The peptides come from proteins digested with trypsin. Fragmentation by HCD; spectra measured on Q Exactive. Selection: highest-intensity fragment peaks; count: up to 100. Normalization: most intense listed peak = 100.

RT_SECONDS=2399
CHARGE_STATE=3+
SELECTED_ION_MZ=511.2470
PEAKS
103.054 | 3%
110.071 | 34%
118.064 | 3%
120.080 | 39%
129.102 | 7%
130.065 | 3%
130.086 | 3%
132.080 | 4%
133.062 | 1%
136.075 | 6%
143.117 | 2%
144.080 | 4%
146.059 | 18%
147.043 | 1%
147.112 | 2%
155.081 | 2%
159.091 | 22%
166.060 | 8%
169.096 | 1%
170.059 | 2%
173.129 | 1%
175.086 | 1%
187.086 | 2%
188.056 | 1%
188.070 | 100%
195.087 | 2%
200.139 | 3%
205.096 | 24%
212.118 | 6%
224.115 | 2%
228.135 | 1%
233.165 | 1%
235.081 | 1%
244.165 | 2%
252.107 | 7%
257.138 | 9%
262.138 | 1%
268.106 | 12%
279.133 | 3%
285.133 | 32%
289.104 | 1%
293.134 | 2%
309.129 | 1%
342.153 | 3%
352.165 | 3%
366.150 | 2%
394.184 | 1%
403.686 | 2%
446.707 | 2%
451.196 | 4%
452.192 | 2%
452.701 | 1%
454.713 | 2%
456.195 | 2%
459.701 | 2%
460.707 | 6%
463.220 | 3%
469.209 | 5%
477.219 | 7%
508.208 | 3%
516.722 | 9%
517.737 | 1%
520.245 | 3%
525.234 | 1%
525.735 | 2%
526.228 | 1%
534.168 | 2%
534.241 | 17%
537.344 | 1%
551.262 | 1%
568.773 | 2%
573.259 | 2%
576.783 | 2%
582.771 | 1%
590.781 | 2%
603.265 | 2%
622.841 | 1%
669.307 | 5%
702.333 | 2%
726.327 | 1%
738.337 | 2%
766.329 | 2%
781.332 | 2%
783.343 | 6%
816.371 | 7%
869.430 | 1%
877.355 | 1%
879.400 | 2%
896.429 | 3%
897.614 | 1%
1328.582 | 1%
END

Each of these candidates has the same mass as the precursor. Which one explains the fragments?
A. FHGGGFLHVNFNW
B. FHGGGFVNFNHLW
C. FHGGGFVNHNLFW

Chosen: C (FHGGGFVNHNLFW). The matched b and y ions number 6 for A, 7 for B and 11 for C.

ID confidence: almost certain
Explained peaks:
imm. H: 110.071
imm. F: 120.080
imm. W: 159.091
y1-H2O: 187.086
int HG: 195.087
int NL-CO: 200.139
y1: 205.096
int NH-CO: 224.115
int NL: 228.135
int NH: 252.107
a2: 257.138
b2: 285.133
b6-H2O++: 293.134
int HGGG: 309.129
b3: 342.153
y2: 352.165
int NHN: 366.150
b5: 456.195
b9++: 477.219
b10-H2O++: 525.234
b10-NH3++: 525.735
b10++: 534.241
b11++: 590.781
b6: 603.265
b7: 702.333
b8: 816.371